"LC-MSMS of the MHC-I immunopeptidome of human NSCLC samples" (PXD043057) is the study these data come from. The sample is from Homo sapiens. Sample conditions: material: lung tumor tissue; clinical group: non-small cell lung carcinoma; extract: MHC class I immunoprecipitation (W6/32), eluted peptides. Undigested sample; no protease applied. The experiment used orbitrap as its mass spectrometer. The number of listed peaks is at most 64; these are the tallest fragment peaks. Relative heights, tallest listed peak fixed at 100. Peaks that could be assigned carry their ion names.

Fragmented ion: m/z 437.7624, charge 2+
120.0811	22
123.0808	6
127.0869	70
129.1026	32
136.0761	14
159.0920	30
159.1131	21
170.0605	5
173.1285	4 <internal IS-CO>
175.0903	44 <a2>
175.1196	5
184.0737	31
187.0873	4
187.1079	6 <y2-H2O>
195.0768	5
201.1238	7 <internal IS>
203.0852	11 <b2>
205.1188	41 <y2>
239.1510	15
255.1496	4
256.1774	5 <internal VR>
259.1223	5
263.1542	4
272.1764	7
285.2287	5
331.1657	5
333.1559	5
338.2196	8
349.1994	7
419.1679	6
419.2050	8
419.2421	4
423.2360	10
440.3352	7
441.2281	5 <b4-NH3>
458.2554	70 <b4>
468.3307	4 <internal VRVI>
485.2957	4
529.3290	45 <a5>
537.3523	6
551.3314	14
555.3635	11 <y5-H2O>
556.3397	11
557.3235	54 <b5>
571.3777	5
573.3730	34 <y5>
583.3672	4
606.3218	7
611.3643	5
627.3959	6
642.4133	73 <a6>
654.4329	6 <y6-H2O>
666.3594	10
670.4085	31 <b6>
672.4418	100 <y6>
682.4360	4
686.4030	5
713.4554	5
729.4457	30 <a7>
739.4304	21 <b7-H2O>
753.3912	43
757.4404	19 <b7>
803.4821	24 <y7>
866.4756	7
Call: AMVRVISV (secure, 99%)
Modifications: none | Formula: C38H71N11O10S | Precursor mass error: -0.4 ppm | Cleavages seen: 7 of 7 | Taxon: Homo sapiens